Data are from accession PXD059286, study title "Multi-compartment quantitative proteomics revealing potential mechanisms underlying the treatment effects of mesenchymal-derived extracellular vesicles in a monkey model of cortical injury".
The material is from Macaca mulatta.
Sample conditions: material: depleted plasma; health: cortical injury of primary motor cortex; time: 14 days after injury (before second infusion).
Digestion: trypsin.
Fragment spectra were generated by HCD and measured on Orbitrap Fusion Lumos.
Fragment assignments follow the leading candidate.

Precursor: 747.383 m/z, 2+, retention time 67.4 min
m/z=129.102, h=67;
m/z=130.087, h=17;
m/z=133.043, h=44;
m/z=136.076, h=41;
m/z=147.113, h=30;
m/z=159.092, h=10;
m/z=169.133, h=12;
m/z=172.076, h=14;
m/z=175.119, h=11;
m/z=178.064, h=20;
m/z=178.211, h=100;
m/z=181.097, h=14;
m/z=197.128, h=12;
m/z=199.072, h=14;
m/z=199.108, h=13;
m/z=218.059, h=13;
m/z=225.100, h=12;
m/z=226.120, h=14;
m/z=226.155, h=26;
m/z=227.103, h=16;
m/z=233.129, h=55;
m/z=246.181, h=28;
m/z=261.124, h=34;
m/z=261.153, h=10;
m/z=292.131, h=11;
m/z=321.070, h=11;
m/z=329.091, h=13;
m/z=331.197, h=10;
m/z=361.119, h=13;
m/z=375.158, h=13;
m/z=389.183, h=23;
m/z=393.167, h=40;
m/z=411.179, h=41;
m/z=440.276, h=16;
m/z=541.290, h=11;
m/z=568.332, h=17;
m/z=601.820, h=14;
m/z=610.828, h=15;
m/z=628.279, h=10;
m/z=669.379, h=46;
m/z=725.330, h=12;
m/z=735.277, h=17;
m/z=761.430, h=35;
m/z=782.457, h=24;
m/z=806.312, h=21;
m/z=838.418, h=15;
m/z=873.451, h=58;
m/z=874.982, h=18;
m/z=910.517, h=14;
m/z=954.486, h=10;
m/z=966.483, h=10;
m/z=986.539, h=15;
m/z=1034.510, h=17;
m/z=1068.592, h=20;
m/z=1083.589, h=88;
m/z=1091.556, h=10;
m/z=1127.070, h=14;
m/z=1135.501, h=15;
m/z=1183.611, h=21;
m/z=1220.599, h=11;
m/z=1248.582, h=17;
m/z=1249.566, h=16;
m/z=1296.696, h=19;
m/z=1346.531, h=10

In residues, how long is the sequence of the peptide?
A total of 12 residues.

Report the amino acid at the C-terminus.
Lysine, written K.

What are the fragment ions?
  147.113 y1
  246.181 y2
  873.451 y7
  986.539 y8
  1083.589 y9
  610.828 y10^2
  411.179 b3
  1135.501 b9
  1248.582 b10
  129.102 y1-H2O
  130.087 y1-NH3
  601.820 y10-H2O^2
  393.167 b3-H2O
  628.279 PQC[+57.0215]EI internal
  725.330 PLPQC[+57.0215]E internal
  133.043 imm. C(cam)
  159.092 imm. W

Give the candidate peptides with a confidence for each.
WSHPLPQC[+57.0215]EIVK (99%)

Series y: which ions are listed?
y1, y2, y7, y8, y9 and y10.

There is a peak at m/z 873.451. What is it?
The peak at m/z 873.451 is assigned to y7, which represents the last 7 residues (PQCEIVK), charge 1+.

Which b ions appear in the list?
b3, b9 and b10.